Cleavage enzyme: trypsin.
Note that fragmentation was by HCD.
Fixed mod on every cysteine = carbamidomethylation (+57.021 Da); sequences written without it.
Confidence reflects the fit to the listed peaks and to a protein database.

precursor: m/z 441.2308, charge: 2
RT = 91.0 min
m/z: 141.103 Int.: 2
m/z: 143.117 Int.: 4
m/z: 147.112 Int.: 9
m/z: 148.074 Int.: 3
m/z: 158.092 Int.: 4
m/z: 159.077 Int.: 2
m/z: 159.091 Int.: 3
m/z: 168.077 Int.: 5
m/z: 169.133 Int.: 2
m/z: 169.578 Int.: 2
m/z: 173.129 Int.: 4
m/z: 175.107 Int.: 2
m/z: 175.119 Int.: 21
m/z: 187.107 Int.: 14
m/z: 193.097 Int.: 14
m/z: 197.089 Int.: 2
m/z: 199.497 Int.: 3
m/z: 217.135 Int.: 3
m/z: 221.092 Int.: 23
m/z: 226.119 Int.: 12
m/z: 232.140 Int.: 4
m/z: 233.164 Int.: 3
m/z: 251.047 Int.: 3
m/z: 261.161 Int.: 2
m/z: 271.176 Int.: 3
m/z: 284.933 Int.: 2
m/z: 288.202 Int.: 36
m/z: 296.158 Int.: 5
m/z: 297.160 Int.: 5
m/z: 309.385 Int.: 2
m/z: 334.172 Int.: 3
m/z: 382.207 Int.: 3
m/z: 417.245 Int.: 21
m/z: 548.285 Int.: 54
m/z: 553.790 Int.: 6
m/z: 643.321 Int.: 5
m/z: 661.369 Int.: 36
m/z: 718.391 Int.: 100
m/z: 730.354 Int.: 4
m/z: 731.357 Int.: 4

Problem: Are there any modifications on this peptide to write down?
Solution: None.

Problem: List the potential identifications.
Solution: YGLMELR
Match probability: 99%
Alternatives: none found

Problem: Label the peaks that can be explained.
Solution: y1-NH3 (158.092) | y1 (175.119) | a2 (193.097) | b2 (221.092) | y2-NH3 (271.176) | y2 (288.202) | b3 (334.172) | y3 (417.245) | y4 (548.285) | y5 (661.369) | y6 (718.391)

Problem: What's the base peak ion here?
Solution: The ion y6 gives the peak at m/z 718.391; it corresponds to the last 6 residues (GLMELR), charge 1+.

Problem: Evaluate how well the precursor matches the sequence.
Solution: From the calculated m/z, 441.2311, an error of -0.7 ppm follows.

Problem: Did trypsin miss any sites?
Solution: No missed cleavages.